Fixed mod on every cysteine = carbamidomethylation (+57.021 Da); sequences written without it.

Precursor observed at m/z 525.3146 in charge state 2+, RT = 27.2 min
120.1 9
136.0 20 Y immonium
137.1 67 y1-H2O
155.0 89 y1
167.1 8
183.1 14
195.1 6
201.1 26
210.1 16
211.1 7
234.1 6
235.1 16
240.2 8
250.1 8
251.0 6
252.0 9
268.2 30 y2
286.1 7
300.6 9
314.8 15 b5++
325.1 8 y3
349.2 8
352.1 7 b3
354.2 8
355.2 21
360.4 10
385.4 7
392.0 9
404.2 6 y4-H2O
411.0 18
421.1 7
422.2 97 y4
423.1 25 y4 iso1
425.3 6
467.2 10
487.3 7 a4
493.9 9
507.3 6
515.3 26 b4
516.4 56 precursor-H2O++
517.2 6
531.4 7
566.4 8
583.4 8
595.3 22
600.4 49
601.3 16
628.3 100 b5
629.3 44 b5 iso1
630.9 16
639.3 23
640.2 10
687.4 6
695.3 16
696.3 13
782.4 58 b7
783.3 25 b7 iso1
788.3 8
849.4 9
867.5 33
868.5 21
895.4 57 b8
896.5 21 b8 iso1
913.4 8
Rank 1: R[Label:13C(6)15N(4)]GQYIPGLK[Label:13C(6)15N(2)] (prob. 99%)
Mods: a heavy SILAC label on R1 and a heavy SILAC label on K9
Formula: C35[13C]12H78N8[15N]6O12
Bonds covered: 6 of 8
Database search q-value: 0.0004
Species: Saccharomyces cerevisiae

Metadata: Sample from Saccharomyces cerevisiae. Chromatin pellets in 8 M urea, reduced/alkylated, Benzonase plus LysC then trypsin digestion, C18 desalting; 50 cm C18 nano-LC (nLC1000) on Orbitrap Fusion, HCD/EThcD fragmentation, ion-trap MS/MS, SILAC quantification. For digestion, trypsin was used. Acquired on Orbitrap Fusion with HCD. The fragment scans are low resolution (about ±0.5 m/z).